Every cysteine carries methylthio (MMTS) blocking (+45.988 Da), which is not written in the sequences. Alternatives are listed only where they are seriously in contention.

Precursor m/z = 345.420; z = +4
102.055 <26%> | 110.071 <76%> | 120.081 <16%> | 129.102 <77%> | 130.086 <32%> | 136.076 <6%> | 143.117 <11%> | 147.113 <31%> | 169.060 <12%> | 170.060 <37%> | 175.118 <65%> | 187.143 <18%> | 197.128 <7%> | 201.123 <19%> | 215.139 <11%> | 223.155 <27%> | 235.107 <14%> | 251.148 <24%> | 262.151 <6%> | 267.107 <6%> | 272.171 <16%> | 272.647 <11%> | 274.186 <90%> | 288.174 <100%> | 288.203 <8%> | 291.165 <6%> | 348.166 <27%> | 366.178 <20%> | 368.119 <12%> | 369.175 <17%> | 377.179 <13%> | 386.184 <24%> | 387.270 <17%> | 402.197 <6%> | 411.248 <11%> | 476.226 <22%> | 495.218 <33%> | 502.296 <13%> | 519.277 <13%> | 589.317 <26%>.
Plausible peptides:
- HIDELDDHEKK	0.99
Modifications: none; Elemental formula: C58H91N17O22; Bonds covered: 5 of 10; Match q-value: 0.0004; Protein: Deoxyhypusine synthase (DYS1, P38791); Organism: Saccharomyces cerevisiae; Neutral mass: 1377.651 Da; Stretches of unproven order: H1-I2, D6-K10
Explained peaks:
| m/z | ion |
|---|---|
| 102.055 | E immonium |
| 110.071 | H immonium |
| 129.102 | y1-H2O+ |
| 130.086 | y1-NH3+ |
| 147.113 | y1+ |
| 223.155 | a2+ |
| 251.148 | b2+ |
| 262.151 | y4-H2O++ |
| 348.166 | b3-H2O+ |
| 366.178 | b3+ |
| 368.119 | int(DDH) |
| 377.179 | y6-H2O++ |
| 386.184 | y6++ |
| 495.218 | b4+ |

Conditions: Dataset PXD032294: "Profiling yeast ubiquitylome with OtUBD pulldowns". The analysed material came from Saccharomyces cerevisiae. Recorded for this sample: material: whole cell lysate, affinity pulldown eluate; medium: YPD; time: mid-exponential phase. Cleaved with trypsin. Acquired on Q Exactive.